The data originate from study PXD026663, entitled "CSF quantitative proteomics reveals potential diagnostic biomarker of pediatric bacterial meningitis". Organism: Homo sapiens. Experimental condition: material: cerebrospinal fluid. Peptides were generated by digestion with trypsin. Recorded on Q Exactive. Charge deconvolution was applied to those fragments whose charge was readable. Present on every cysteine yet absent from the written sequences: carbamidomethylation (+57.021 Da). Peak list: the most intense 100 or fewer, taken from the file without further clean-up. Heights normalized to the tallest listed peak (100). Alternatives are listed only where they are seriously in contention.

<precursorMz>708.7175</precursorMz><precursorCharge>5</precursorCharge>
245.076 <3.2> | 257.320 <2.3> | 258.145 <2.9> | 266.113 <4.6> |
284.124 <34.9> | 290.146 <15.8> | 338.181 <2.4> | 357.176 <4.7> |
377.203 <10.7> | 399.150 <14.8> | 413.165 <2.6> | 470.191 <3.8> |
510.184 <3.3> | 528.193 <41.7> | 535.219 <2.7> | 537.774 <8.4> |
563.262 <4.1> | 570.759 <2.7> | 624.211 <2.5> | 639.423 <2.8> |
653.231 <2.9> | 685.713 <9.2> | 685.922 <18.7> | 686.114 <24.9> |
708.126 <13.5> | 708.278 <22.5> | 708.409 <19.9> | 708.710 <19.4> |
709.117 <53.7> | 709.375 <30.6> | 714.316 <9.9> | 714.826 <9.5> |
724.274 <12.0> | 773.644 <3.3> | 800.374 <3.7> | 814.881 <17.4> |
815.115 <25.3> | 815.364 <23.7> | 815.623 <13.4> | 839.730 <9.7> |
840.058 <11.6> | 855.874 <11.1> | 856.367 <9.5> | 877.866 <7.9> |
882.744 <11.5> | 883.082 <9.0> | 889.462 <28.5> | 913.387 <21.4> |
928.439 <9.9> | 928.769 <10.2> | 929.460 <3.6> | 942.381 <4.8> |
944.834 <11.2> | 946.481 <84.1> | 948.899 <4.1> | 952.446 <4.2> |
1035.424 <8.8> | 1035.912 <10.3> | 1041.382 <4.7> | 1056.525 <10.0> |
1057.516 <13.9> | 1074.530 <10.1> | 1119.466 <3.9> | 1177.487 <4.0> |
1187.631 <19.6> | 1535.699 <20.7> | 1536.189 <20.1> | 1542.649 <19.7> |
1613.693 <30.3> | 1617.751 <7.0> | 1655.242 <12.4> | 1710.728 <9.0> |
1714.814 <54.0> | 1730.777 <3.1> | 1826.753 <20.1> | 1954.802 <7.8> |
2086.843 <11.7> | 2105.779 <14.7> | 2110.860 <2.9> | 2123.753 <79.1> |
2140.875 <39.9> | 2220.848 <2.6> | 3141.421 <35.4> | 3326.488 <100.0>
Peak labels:
377.203 → y_3
563.262 → y_5
889.462 → y_8
946.481 → y_9
1074.530 → y_10
537.774 → y_10++
1187.631 → y_11
1617.751 → y_15
1714.814 → y_16
839.730 → y_25+++
882.744 → y_26+++
928.439 → y_27+++
1535.699 → y_30++
3141.421 → y_31
685.713 → y_34^5
284.124 → b_3
399.150 → b_4
470.191 → b_5
877.866 → b_18++
913.387 → b_19++
1119.466 → b_23++
258.145 → y_2-H2O
929.460 → y_9-NH3
1056.525 → y_10-H2O
1057.516 → y_10-NH3
800.374 → y_15-H2O++
1655.242 → y_33-H2O++
266.113 → b_3-H2O
245.076 → int ED
357.176 → int DIQ
413.165 → int PGEE
528.193 → int PGEED
840.058 → y_25+++ M+1
883.082 → y_26+++ M+1
928.769 → y_27+++ M+1
1536.189 → y_30++ M+1
Peptide candidates:
- DPADASEAHESSSRGEAGAPGEEDIQGPTKADTEK: fairly confident, 90%
Modified residues: none
Chemical formula: C142H223N43O63
Calculated monoisotopic mass: 3538.5568 Da
Precursor mass error: -1.6 ppm
Backbone bonds with an ion: 17 of 34
Protein: Secretogranin-1 (CHGB, P05060)